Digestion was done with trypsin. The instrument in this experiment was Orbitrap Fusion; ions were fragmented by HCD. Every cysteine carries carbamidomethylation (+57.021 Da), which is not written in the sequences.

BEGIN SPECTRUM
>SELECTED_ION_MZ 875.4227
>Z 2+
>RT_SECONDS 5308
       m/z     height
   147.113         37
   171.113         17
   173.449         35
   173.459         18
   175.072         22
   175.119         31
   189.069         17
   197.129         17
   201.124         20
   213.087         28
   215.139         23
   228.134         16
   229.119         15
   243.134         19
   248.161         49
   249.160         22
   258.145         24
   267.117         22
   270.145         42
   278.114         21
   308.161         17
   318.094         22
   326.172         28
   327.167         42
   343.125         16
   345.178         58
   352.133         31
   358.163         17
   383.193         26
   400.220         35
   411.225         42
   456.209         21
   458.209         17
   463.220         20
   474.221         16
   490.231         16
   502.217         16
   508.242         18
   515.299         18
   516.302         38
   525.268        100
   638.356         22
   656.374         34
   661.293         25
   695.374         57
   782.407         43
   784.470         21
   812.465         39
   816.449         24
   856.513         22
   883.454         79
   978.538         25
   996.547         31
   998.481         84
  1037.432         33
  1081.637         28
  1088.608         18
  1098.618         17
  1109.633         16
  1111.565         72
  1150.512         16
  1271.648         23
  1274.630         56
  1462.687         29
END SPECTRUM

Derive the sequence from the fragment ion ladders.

A neutral mass of 1748.831 Da follows from the precursor at m/z 875.4227 with charge 2+.

y series, C-terminal residue first, counted from water plus a proton (19.018):
y1 147.113: +128.095 = K
y2 248.161: +101.048 = T
y3 411.225: +163.064 = Y
y4 525.268: +114.043 = N
y5 638.356: +113.088 = L/I
y6 695.374: +57.018 = G
y7 782.407: +87.033 = S
y8 883.454: +101.047 = T
y9 998.481: +115.027 = D
y10 1111.565: +113.084 = L/I
y11 1274.630: +163.065 = Y
y13 1462.687: +188.057 = a gap that could be G + M
Remainder from the last y ion to MH+: 287.15 = a gap that could be M + R

b ions, from the N-terminus, starting at a proton (1.007):
b2 175.072: +174.065 = possibly S + S
b4 345.178: +170.106 = a gap that could be A + V, or G + L/I

The complement of y 1462.687 lies 113.09 from b 175.072: L/I
The complement of y 1462.687 lies 57.02 from b 345.178: G
The complement of y 1274.630 lies 131.04 from b 345.178: M

The steps fix (174.065 Da)LGMYLDTSGLNYTK, where a mass stands for residues that they leave open. L stands for leucine or isoleucine, which have the same mass.

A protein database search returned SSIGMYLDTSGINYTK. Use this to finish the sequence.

- SS: calculated 174.064, observed 174.065
Calculated mass 1748.829 Da; observed 1748.831 Da.

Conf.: 0.99
Fragment matches: 147.113: y1, 171.113: internal IG, 175.072: b2, 189.069: internal GM, 201.124: internal SI, 228.134: internal IN, 229.119: internal LD, 248.161: y2, 258.145: internal SIG, 270.145: b3-H2O, 278.114: internal NY, 327.167: b4-H2O, 345.178: b4, 352.133: internal GMY, 411.225: y3, 458.209: b5-H2O, 508.242: y4-NH3, 525.268: y4, 638.356: y5, 695.374: y6, 782.407: y7, 883.454: y8, 998.481: y9, 1111.565: y10, 1274.630: y11, 1462.687: y13